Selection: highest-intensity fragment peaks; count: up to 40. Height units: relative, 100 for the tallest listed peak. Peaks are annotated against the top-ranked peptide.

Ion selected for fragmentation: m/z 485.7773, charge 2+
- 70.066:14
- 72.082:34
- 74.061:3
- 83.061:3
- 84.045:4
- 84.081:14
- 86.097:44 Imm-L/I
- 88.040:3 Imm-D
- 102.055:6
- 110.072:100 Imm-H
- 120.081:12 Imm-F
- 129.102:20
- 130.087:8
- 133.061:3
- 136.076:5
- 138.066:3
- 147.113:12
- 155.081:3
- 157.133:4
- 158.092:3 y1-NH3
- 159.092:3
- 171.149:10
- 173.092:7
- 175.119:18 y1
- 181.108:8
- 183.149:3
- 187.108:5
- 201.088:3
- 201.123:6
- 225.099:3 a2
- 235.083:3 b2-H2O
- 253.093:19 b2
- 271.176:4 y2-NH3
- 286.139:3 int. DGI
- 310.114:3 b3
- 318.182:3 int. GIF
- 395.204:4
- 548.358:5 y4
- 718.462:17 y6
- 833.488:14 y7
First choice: HDGIFLIR (prob. 98%)
Modifications: none
Formula: C45H71N13O11
Intensity explained: 58%
Backbone bonds with an ion: 5 of 7
Neutral mass: 969.540 Da
Stretches of unproven order: F5-I7

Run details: Sampled organism(s): Echinococcus multilocularis. Sample conditions: material: metacestode vesicle tissue; method: nanoLC C18, Q Exactive, data-dependent label-free. Proteins were digested with trypsin. Fragment ions were generated by HCD.